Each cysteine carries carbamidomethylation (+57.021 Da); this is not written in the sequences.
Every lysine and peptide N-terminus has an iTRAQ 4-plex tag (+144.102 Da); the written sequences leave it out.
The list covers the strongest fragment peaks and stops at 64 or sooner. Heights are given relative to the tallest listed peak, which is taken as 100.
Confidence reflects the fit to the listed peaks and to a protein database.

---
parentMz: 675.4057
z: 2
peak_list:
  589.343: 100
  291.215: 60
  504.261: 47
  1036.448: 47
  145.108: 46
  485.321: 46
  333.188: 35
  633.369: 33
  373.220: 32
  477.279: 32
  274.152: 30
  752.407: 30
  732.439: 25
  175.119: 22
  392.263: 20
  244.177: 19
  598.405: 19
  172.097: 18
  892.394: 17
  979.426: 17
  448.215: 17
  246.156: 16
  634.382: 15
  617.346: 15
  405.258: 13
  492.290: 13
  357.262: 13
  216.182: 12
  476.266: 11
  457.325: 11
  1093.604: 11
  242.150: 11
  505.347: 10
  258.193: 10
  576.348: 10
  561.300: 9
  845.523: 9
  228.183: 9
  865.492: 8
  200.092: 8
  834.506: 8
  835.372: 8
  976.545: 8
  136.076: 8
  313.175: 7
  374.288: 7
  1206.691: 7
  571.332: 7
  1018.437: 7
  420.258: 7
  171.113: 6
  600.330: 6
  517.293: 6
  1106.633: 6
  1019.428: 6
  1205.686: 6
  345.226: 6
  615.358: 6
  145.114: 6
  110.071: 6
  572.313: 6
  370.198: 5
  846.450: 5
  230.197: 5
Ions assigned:
- 291.215: y1 +K
- 405.258: y2 +N
- 492.290: y3 +S
- 589.343: y4 +P
- 752.407: y5 +Y
- 865.492: y6 +L
- 1106.633: y8 +LQ
- 244.177: b1 +V
- 357.262: b2 +L
- 485.321: b3 +Q
- 598.405: b4 +L
- 571.332: y4-H2O
- 572.313: y4-NH3
- 216.182: a1
- 457.325: a3
- 136.076: Imm-Y
- 145.108: whole tag
Likeliest peptide: VLQLYPSNK (secure, 99%)
Modifications: only the fixed ones
Mass error: +0.8 ppm
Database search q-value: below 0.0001
Source protein: Peptidyl-prolyl cis-trans isomerase FKBP4 (Fkbp4, P30416)
Organism: Mus musculus
Precursor neutral mass: 1348.797 Da
Residues whose order the peaks leave open: none

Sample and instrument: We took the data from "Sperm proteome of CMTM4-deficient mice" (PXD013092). Species sampled: Mus musculus. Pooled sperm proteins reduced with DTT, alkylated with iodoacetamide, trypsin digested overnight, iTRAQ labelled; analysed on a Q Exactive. Recorded for this sample: material: sperm; itraq mix: Cmtm4 knockout and wild type. The proteins were cleaved with trypsin. MS/MS acquired on Q Exactive.